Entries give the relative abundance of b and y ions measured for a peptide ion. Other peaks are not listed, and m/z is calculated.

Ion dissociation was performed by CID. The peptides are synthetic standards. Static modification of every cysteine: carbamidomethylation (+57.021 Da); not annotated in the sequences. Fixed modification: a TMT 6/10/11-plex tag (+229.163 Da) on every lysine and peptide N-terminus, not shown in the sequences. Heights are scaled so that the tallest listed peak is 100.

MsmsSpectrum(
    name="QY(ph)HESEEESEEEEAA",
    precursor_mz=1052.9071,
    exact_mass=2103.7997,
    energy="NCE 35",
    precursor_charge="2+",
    mz_array=[358.229, 606.742, 671.263, 714.780, 738.317, 764.294, 779.301, 843.822, 867.360, 893.337, 908.343, 954.392, 972.865, 1008.383, 1022.380, 1083.435, 1212.477, 1341.520, 1367.497, 1428.552, 1557.594, 1686.637],
    intensity_array=[1, 2, 6, 5, 4, 2, 8, 30, 6, 2, 56, 2, 88, 100, 9, 4, 7, 12, 2, 1, 4, 2],
    ann=["b1", "b7²⁺", "b8²⁺", "b9²⁺", "b3", "y7", "b10²⁺", "b11²⁺", "b4", "y8", "b12²⁺", "b5", "b13²⁺", "b14²⁺", "y9", "b6", "b7", "b8", "y12", "b9", "b10", "b11"]
)

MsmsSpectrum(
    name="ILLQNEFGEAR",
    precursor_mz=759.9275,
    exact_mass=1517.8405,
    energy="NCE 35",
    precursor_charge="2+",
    mz_array=[246.156, 343.254, 375.199, 432.220, 456.338, 569.422, 579.289, 697.481, 708.331, 811.524, 822.374, 940.567, 950.433, 1063.517, 1087.635, 1144.656, 1176.601, 1273.699, 1344.736],
    intensity_array=[30, 49, 1, 6, 53, 44, 53, 37, 9, 20, 25, 71, 39, 66, 17, 11, 100, 59, 16],
    ann=["y2", "b1", "y3", "y4", "b2", "b3", "y5", "b4", "y6", "b5", "y7", "b6", "y8", "y9", "b7", "b8", "y10", "b9", "b10"]
)

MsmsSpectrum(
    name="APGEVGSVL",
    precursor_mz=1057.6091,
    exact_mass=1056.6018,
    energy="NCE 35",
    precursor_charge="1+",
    mz_array=[398.260, 455.282, 474.292, 584.324, 683.393, 740.414, 757.409, 827.446, 926.514],
    intensity_array=[1, 2, 3, 54, 40, 22, 100, 70, 81],
    ann=["b2", "b3", "y5", "b4", "b5", "b6", "y8", "b7", "b8"]
)

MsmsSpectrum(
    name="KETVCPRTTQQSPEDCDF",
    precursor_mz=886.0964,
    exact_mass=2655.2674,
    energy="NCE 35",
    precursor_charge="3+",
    mz_array=[358.739, 409.263, 441.144, 458.797, 538.812, 556.171, 587.428, 665.389, 715.913, 716.471, 766.437, 782.266, 790.836, 817.518, 830.466, 869.298, 870.851, 894.496, 916.587, 920.385, 938.012, 986.538, 997.357, 1051.059, 1076.617, 1108.573, 1188.588, 1246.102, 1580.665],
    intensity_array=[3, 3, 3, 4, 8, 2, 3, 3, 2, 3, 5, 32, 1, 4, 100, 10, 5, 25, 8, 4, 89, 1, 1, 30, 2, 38, 6, 10, 2],
    ann=["b2²⁺", "b3²⁺", "y3", "b4²⁺", "b5²⁺", "y4", "b1", "b7²⁺", "b8²⁺", "b2", "b9²⁺", "y6", "y13²⁺", "b3", "b10²⁺", "y7", "y14²⁺", "b11²⁺", "b4", "y15²⁺", "b12²⁺", "b13²⁺", "y8", "b14²⁺", "b5", "b15²⁺", "b16²⁺", "b17²⁺", "y13"]
)

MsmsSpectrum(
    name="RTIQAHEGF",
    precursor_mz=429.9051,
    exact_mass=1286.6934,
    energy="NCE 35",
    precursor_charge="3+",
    mz_array=[166.086, 223.108, 352.150, 364.734, 386.271, 400.253, 401.198, 468.782, 533.304, 561.815, 799.499],
    intensity_array=[14, 7, 4, 2, 5, 7, 2, 100, 25, 24, 3],
    ann=["y1", "y2", "y3", "b4²⁺", "b1", "b5²⁺", "y7²⁺", "b6²⁺", "b7²⁺", "b8²⁺", "b5"]
)

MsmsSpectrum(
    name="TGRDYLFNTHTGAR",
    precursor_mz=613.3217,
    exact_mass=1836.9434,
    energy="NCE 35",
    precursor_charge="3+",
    mz_array=[175.119, 246.156, 271.146, 272.674, 303.178, 321.670, 330.187, 331.218, 378.691, 388.239, 404.225, 411.719, 452.225, 468.261, 508.767, 541.284, 544.340, 590.299, 598.817, 642.332, 647.812, 649.341, 659.367, 717.870, 725.863, 754.374, 756.375, 768.394, 796.905, 822.431, 832.423, 903.443, 935.515, 1016.527, 1082.583, 1179.591, 1196.626, 1294.617, 1297.674],
    intensity_array=[3, 1, 2, 12, 5, 5, 47, 4, 3, 4, 16, 9, 6, 11, 3, 31, 3, 9, 100, 34, 2, 20, 8, 20, 2, 9, 22, 6, 13, 4, 60, 18, 3, 5, 3, 16, 2, 2, 3],
    ann=["y1", "y2", "y5²⁺", "b3²⁺", "y3", "y6²⁺", "b4²⁺", "b1", "y7²⁺", "b2", "y4", "b5²⁺", "y8²⁺", "b6²⁺", "y9²⁺", "y5", "b3", "y10²⁺", "b8²⁺", "y6", "y11²⁺", "b9²⁺", "b4", "b10²⁺", "y12²⁺", "y13²⁺", "y7", "b11²⁺", "b12²⁺", "b5", "b13²⁺", "y8", "b6", "y9", "b7", "y10", "b8", "y11", "b9"]
)

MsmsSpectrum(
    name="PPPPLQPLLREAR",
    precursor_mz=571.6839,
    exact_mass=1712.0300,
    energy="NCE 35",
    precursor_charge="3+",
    mz_array=[175.119, 188.103, 246.156, 327.223, 375.199, 424.276, 427.764, 491.793, 521.328, 531.300, 548.335, 618.381, 644.384, 645.388, 669.927, 693.914, 731.465, 734.448, 769.966, 854.521, 859.524],
    intensity_array=[5, 2, 39, 5, 4, 3, 9, 3, 3, 1, 2, 2, 2, 15, 14, 30, 13, 100, 27, 8, 10],
    ann=["y1", "y3²⁺", "y2", "b1", "y3", "b2", "y7²⁺", "y8²⁺", "b3", "y4", "y9²⁺", "b4", "y5", "y11²⁺", "b10²⁺", "y12²⁺", "b5", "b11²⁺", "b12²⁺", "y7", "b6"]
)

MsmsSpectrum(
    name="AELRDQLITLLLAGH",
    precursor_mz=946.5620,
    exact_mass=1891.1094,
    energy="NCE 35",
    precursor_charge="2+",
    mz_array=[284.135, 397.219, 430.250, 510.303, 543.334, 584.848, 623.388, 635.372, 691.914, 699.435, 724.435, 731.941, 748.456, 796.462, 804.998, 814.462, 837.519, 840.516, 869.027, 1055.605, 1078.662, 1168.689, 1193.689, 1269.736, 1382.820, 1462.874, 1495.905, 1591.917, 1608.989, 1680.026, 1737.047],
    intensity_array=[3, 6, 4, 5, 1, 4, 3, 12, 44, 3, 9, 2, 100, 6, 79, 17, 4, 65, 67, 5, 5, 16, 2, 4, 11, 4, 15, 2, 14, 16, 20],
    ann=["y3", "y4", "b2", "y5", "b3", "b8²⁺", "y6", "b9²⁺", "b10²⁺", "b4", "y7", "y13²⁺", "b11²⁺", "y14²⁺", "b12²⁺", "b5", "y8", "b13²⁺", "b14²⁺", "b7", "y10", "b8", "y11", "b9", "b10", "y13", "b11", "y14", "b12", "b13", "b14"]
)

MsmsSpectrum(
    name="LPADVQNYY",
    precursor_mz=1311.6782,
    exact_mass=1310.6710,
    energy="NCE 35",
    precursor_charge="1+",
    mz_array=[440.307, 459.187, 511.344, 587.246, 626.371, 686.314, 725.440, 801.341, 853.498, 967.541, 969.431, 1130.604],
    intensity_array=[1, 3, 12, 2, 74, 4, 24, 20, 30, 43, 64, 100],
    ann=["b2", "y3", "b3", "y4", "b4", "y5", "b5", "y6", "b6", "b7", "y8", "b8"]
)

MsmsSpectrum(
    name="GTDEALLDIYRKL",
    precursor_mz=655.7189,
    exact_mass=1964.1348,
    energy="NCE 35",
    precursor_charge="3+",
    mz_array=[388.239, 404.766, 461.308, 489.360, 503.266, 518.821, 575.363, 631.905, 632.309, 645.461, 667.424, 703.346, 731.945, 738.898, 789.459, 808.524, 816.430, 839.982, 921.608, 929.514, 1036.635, 1044.541, 1149.719, 1157.625],
    intensity_array=[2, 16, 100, 17, 34, 4, 5, 3, 15, 2, 22, 21, 56, 8, 6, 3, 21, 5, 4, 7, 3, 53, 2, 3],
    ann=["b2", "y4²⁺", "y5²⁺", "y2", "b3", "y6²⁺", "y7²⁺", "y8²⁺", "b4", "y3", "y9²⁺", "b5", "y10²⁺", "b11²⁺", "y11²⁺", "y4", "b6", "y12²⁺", "y5", "b7", "y6", "b8", "y7", "b9"]
)